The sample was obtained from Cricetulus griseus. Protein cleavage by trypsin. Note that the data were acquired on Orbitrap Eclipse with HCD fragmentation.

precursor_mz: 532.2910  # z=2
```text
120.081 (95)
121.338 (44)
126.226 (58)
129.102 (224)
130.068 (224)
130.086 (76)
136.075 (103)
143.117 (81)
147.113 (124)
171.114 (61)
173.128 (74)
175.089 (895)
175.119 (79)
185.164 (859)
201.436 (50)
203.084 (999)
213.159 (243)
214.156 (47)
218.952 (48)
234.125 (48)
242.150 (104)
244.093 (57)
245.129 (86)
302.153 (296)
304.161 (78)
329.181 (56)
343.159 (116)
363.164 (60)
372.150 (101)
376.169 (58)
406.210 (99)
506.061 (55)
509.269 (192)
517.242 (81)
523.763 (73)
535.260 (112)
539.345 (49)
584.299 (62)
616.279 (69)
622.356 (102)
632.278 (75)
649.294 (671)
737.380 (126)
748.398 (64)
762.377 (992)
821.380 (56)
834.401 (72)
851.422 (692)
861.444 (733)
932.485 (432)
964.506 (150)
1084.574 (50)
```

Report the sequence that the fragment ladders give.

The precursor at m/z 532.2910, charge 2+, has a neutral mass of 1062.567 Da.

In the y series, reading runs from the C-terminus and begins at water plus a proton (19.018):
y1 147.113: +128.095 = K
y ion 509.269: +362.156 = a stretch that the mass alone does not identify
y ion 622.356: +113.087 = L/I
y ion 737.380: +115.024 = D
y ion 851.422: +114.042 = N
y ion 964.506: +113.084 = L/I
Taking the last y ion from MH+ leaves 99.07 = V

Reading, N- to C-terminus: VLNDL{362.156}K (unresolved stretches are given as masses). I and L are not distinguished.

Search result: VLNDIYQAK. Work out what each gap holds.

362.156 Da is YQA, whose residues add up to 362.159.
The whole peptide comes to 1062.571 Da, against 1062.567 measured.

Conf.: 0.99
Ion assignments: 185.16 is a2+; 851.42 is y7+; 213.16 is b2+; 129.10 is y1-H2O+; 509.27 is y4+; 964.51 is y8+; 737.38 is y6+; 147.11 is y1+; 343.16 is int. LND; 136.08 is imm(Y); 622.36 is y5+; 130.09 is y1-NH3+; 834.40 is y7-NH3+; 363.16 is int. YQA; 329.18 is y3-NH3+
Likely co-fragmented peptide: MAVLNEQMK [z=2] - 203.08 is b2+; 302.15 is b3+; 406.21 is y3+; 649.29 is y5+; 762.38 is y6+; 861.44 is y7+; 932.49 is y8+